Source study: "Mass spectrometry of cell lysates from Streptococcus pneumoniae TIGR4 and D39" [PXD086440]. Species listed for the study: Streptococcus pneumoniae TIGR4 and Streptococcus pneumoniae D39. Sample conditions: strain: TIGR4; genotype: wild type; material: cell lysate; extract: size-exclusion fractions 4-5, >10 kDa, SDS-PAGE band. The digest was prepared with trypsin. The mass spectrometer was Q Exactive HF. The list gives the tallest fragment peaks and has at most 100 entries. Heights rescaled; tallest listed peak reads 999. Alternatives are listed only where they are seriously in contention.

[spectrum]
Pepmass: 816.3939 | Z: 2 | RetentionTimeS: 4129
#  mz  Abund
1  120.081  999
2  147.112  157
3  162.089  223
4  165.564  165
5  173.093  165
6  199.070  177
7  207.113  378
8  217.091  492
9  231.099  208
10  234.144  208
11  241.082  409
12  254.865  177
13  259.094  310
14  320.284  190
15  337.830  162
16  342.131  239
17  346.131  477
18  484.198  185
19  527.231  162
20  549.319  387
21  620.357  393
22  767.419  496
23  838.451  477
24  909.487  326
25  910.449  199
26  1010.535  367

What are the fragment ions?
y1 (147.112), y2 (234.144), y5 (549.319), y6 (620.357), y7 (767.419), y8 (838.451), y9 (909.487), y10 (1010.535), b2-H2O (217.091), b3-H2O (346.131), a2 (207.113), Imm-F (120.081)

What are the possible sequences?
FSEEETAAFATTLSK [secure, 99%]

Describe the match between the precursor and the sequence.
Since the calculated m/z is 816.3936, the error works out to +0.4 ppm.

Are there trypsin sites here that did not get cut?
Zero.

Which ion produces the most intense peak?
That peak, m/z 120.081, is Imm-F: the immonium ion of phenylalanine.